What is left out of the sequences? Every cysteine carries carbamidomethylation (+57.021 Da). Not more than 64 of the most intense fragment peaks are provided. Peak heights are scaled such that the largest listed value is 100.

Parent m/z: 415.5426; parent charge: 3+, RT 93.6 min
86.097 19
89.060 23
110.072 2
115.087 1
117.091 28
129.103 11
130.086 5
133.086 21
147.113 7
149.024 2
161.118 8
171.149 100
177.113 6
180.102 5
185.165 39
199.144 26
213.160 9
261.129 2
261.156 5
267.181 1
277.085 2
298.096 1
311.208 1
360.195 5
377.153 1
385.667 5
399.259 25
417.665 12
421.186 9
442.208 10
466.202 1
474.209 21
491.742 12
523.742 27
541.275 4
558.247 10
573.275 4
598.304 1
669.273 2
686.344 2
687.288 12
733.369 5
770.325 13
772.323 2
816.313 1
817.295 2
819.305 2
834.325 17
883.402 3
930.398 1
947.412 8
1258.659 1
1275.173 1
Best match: VVVIM[+15.9949]EHCNK
Match confidence: 99%
Modifications: oxidation on M5 | Elemental formula: C52H89N15O16S2 | Calculated monoisotopic mass: 1243.6053 Da | Mass error: +0.5 ppm | Intensity explained: 74% | Bonds covered: 9 of 9 | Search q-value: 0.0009 | Source protein: Succinyl-CoA:3-ketoacid coenzyme A transferase subunit B (F7218_07415, A0A7K1P2N7) | Position in protein: 135-144 | Protein's organism: Helicobacter pylori | Order not fixed by the main ion series: none
Peak assignments: 171.149 is a_2; 185.165 is int. VI-28; 523.742 is y_8(2+); 199.144 is b_2; 474.209 is y_7(2+); 86.097 is imm(L/I); 834.325 is y_6; 770.325 is y_6-64; 687.288 is y_5; 491.742 is y_8-64(2+); 417.665 is y_6(2+); 129.103 is y_1-18; 442.208 is y_7-64(2+); 558.247 is y_4; 421.186 is y_3; 213.160 is int. VI; 947.412 is y_7; 147.113 is y_1; 385.667 is y_6-64(2+); 261.156 is y_2; 130.086 is y_1-17; 360.195 is int. VIM[+15.9949]; 541.275 is y_9-64(2+); 573.275 is y_9(2+); 817.295 is y_6-17; 261.129 is int. IM[+15.9949]; 277.085 is int. M[+15.9949]E; 669.273 is y_5-18; 110.072 is imm(H); 816.313 is y_6-18; 298.096 is int. HC

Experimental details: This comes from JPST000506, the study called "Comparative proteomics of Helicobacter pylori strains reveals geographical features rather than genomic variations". Peptides were generated by digestion with trypsin.